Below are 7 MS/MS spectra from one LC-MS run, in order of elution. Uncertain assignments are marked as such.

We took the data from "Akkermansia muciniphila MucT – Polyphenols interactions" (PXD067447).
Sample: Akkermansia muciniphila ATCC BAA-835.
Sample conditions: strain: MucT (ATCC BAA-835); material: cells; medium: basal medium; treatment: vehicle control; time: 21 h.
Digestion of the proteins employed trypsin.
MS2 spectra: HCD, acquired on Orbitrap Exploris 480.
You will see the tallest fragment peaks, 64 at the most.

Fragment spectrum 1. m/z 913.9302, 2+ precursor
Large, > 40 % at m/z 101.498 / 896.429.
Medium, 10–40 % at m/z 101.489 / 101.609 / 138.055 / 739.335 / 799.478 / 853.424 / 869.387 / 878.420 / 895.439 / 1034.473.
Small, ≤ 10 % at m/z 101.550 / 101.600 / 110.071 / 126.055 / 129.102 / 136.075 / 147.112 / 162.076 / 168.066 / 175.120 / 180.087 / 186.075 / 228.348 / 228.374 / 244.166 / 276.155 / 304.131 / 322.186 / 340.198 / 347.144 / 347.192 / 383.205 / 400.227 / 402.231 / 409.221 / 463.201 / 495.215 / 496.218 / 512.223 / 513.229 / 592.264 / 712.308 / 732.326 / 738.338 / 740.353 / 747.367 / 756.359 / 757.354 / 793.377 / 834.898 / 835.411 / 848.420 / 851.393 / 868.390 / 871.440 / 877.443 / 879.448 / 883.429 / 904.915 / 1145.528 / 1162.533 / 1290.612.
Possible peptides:
- ASYTNKQGETSNAQAEK | 0.90
Modifications: none; Molecular formula: C74H119N23O31
Peak identities: y(1) = 147.112, y(2) = 276.155, y(3) = 347.192, y(7) = 747.367, y(8) = 848.420, y(10) = 1034.473, y(11) = 1162.533, y(12) = 1290.612, y(15)(2+) = 834.898, y(16)(2+) = 878.420, b(7) = 793.377, y(1)-18 = 129.102, y(11)-17 = 1145.528, b(3)-18 = 304.131, b(14)-17(2+) = 732.326, prec-18(2+) = 904.915, immonium Y = 136.075

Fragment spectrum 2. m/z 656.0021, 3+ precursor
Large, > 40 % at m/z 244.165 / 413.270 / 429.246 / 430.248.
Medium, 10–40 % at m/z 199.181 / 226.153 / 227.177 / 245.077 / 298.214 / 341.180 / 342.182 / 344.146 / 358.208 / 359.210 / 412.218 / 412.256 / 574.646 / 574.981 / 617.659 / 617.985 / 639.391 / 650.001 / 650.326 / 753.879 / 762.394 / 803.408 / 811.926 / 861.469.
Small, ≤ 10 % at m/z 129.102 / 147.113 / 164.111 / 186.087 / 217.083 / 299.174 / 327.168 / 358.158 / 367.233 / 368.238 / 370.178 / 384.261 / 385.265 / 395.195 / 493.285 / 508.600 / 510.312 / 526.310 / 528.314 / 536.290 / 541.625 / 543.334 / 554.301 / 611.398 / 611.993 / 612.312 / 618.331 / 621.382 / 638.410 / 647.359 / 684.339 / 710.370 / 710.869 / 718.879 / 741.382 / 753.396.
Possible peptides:
- DEVVSQQNSRPSGPRGPR | 0.60
Peak identities: y(13)(2+) = 718.879, y(14)(2+) = 762.394, y(15)(2+) = 811.926, y(15)(3+) = 541.625, y(16)(2+) = 861.469, y(16)(3+) = 574.646, y(17)(3+) = 617.659, b(2) = 245.077, b(3) = 344.146, y(13)-17(2+) = 710.370, y(14)-18(2+) = 753.396, y(14)-17(2+) = 753.879, y(15)-17(2+) = 803.408, a(2) = 217.083, prec-18(3+) = 650.001, prec-17(3+) = 650.326, y(16)(3+) M+1 = 574.981, y(13)-17(2+) M+1 = 710.869

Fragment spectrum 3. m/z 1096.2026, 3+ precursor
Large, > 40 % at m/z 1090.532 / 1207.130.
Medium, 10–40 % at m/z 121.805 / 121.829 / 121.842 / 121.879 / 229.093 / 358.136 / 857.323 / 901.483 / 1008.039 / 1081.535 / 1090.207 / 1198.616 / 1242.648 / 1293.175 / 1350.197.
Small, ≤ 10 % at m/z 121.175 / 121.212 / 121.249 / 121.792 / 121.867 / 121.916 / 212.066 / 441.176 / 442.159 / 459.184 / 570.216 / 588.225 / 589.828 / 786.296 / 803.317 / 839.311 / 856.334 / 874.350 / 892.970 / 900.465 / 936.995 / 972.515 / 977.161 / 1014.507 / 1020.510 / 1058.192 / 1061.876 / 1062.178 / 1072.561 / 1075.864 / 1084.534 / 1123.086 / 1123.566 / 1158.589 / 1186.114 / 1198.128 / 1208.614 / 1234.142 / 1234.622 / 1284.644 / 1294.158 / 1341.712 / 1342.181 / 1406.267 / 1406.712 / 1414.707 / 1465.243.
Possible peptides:
- NNETENTAPATEAAAPAQAQQPATGGRGPRGPR | 0.90
Modifications: none; Molecular formula: C133H216N48O50
Peak identities: y(12)(2+) = 589.828, y(18)(2+) = 901.483, y(19)(2+) = 936.995, y(20)(2+) = 972.515, y(21)(2+) = 1008.039, y(22)(2+) = 1072.561, y(23)(2+) = 1123.086, y(24)(2+) = 1158.589, y(25)(2+) = 1207.130, y(26)(2+) = 1242.648, y(27)(2+) = 1293.175, y(28)(2+) = 1350.197, y(29)(2+) = 1414.707, y(30)(2+) = 1465.243, y(30)(3+) = 977.161, y(32)(3+) = 1058.192, b(2) = 229.093, b(3) = 358.136, b(4) = 459.184, b(5) = 588.225, b(7) = 803.317, b(8) = 874.350, y(18)-17(2+) = 892.970, y(25)-18(2+) = 1198.128, y(25)-17(2+) = 1198.616, y(26)-17(2+) = 1234.142, y(27)-17(2+) = 1284.644, b(2)-17 = 212.066, b(4)-18 = 441.176, b(4)-17 = 442.159, b(5)-18 = 570.216, b(7)-17 = 786.296, b(8)-18 = 856.334, b(8)-17 = 857.323, prec-18(3+) = 1090.207, prec-17(3+) = 1090.532

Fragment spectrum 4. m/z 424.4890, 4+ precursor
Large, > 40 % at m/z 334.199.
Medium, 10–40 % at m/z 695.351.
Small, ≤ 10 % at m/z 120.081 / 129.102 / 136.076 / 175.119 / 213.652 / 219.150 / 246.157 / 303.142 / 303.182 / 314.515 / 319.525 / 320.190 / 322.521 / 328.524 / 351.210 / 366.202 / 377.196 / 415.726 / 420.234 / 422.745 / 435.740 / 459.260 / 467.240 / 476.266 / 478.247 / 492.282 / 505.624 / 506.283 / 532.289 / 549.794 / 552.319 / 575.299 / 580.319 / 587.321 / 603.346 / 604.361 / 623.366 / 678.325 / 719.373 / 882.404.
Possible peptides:
- YRFLDLRRPTMAR | 0.99
Modifications: none; Molecular formula: C75H123N25O18S
Peak identities: y(1) = 175.119, y(2) = 246.157, y(3) = 377.196, y(4) = 478.247, y(5) = 575.299, y(6)(2+) = 366.202, y(8)(3+) = 334.199, y(11)(3+) = 459.260, b(3) = 467.240, b(4) = 580.319, b(5) = 695.351, y(7)-17(2+) = 435.740, y(8)-17(2+) = 492.282, y(9)-17(2+) = 549.794, b(2)-17 = 303.142, b(5)-17 = 678.325, prec-17(4+) = 420.234, internal-RFLD = 532.289, immonium F = 120.081, immonium Y = 136.076

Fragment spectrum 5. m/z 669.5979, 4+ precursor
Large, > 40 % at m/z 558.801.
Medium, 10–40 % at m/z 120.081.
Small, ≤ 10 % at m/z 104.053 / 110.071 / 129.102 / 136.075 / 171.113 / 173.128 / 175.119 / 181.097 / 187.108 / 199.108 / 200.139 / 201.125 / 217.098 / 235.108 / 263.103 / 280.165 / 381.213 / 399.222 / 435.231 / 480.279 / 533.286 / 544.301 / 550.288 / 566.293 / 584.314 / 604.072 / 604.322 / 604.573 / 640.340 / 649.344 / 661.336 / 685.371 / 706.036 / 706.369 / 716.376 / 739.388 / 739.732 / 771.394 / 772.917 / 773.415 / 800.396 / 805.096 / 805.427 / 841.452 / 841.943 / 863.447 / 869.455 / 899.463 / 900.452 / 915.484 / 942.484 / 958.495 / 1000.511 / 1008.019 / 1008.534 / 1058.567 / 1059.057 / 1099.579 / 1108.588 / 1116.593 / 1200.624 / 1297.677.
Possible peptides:
- FDPTVTVSFHLTVDPRKSDQMVR | 0.99
Modifications: none; Molecular formula: C118H187N33O36S
Peak identities: y(1) = 175.119, y(4) = 533.286, y(7) = 863.447, y(9) = 1116.593, y(9)(2+) = 558.801, y(12)(2+) = 716.376, y(13)(2+) = 772.917, y(14)(2+) = 841.452, y(16)(2+) = 958.495, y(17)(2+) = 1008.019, y(18)(2+) = 1058.567, y(18)(3+) = 706.036, y(21)(3+) = 805.096, y(21)(4+) = 604.072, b(2) = 263.103, y(9)-17 = 1099.579, y(9)-17(2+) = 550.288, b(14)-18(2+) = 771.394, a(2) = 235.108, internal-PT-28 = 171.113, internal-TV-28 = 173.128, internal-PT-18 = 181.097, internal-VS = 187.108, internal-PT = 199.108, internal-TV = 201.125, internal-PTVT = 399.222, internal-PRKSD = 584.314, immonium M = 104.053, immonium H = 110.071, immonium F = 120.081, y(21)(4+) M+1 = 604.322, y(21)(4+) M+2 = 604.573, y(18)(3+) M+1 = 706.369, y(13)(2+) M+1 = 773.415, y(21)(3+) M+1 = 805.427

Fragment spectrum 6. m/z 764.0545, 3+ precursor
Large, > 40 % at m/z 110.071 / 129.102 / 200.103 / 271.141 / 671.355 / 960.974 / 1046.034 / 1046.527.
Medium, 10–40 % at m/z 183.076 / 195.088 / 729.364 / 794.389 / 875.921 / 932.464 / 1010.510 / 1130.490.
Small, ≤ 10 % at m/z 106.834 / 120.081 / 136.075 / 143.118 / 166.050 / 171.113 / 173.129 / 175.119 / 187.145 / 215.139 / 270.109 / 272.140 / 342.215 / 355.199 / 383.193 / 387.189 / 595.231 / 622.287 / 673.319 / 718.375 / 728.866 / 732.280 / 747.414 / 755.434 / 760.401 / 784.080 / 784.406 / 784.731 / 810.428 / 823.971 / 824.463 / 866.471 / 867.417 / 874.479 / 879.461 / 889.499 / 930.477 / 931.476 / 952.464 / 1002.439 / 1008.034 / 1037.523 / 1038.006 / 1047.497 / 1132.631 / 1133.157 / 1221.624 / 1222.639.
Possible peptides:
- AQAVGLYMDGLFEEAHLRNR | 0.90
Modifications: none; Molecular formula: C100H156N30O30S
Peak identities: y(1) = 175.119, y(11)(2+) = 671.355, y(12)(2+) = 728.866, y(13)(2+) = 794.389, y(14)(2+) = 875.921, y(15)(2+) = 932.464, y(16)(2+) = 960.974, y(17)(2+) = 1010.510, y(18)(2+) = 1046.034, b(2) = 200.103, b(3) = 271.141, y(16)-17(2+) = 952.464, y(18)-17(2+) = 1037.523, b(2)-17 = 183.076, internal-AV-28 = 143.118, internal-AV = 171.113, immonium H = 110.071, immonium F = 120.081, immonium Y = 136.075, y(12)(2+) M+1 = 729.364, y(18)(2+) M+1 = 1046.527

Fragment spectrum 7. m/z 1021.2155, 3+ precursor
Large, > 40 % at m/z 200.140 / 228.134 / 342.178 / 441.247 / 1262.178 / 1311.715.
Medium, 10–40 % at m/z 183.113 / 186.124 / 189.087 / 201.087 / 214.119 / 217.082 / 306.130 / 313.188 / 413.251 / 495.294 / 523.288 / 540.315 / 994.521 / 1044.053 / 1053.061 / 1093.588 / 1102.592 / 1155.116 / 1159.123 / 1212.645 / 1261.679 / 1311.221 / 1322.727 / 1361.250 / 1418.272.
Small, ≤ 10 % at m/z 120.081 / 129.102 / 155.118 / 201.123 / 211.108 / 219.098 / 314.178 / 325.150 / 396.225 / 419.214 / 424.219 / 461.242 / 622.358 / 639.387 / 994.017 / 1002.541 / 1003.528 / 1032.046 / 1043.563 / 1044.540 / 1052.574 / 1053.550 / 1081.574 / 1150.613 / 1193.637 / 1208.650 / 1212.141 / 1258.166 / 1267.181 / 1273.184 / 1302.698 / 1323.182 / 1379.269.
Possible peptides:
- NLNVVVDFVSASAREKVTQAGGTVTVLSEA | 0.90
Modifications: none; Molecular formula: C132H221N37O46
Peak identities: y(2) = 219.098, y(3) = 306.130, y(4) = 419.214, b(2) = 228.134, b(3) = 342.178, b(4) = 441.247, b(5) = 540.315, b(6) = 639.387, b(21)(2+) = 1093.588, y(2)-18 = 201.087, b(2)-17 = 211.108, b(3)-17 = 325.150, b(4)-17 = 424.219, b(5)-17 = 523.288, b(6)-17 = 622.358, a(2) = 200.140, a(4) = 413.251, internal-VT-18 = 183.113, internal-NV-28 = 186.124, internal-SE-28 = 189.087, internal-VT = 201.123, internal-NV = 214.119, internal-SE = 217.082, internal-NVV = 313.188, internal-VVDF = 461.242, immonium F = 120.081